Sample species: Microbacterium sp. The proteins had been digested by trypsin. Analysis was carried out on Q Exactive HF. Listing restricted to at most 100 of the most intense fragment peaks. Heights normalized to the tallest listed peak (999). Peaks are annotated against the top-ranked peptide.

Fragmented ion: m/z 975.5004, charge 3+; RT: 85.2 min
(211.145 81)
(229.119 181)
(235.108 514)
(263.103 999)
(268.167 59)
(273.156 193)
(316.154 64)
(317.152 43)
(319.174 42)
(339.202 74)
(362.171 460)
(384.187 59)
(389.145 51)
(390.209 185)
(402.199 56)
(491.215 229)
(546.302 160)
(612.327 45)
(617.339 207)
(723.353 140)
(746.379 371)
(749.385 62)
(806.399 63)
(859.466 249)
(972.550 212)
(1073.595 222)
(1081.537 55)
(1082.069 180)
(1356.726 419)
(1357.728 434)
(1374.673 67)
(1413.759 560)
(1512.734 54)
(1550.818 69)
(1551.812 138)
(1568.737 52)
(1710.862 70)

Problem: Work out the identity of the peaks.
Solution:
319.174 → y3
390.209 → y4
546.302 → y6
617.339 → y7
746.379 → y8
859.466 → y9
972.550 → y10
1073.595 → y11
1356.726 → y13
1413.759 → y14
1550.818 → y15
1710.862 → y16
263.103 → b2
362.171 → b3
491.215 → b4
1374.673 → b13
1568.737 → b15
1081.537 → b20-NH3 2+
235.108 → a2
229.119 → internal-VE
268.167 → internal-PVA
273.156 → internal-SGK
339.202 → internal-PVAA
402.199 → internal-ESGK
1357.728 → y13 isotope

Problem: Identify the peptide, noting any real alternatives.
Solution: DFVESGKPVAAIC(+57.02)HGPWTLIEAGVASGR, 0.99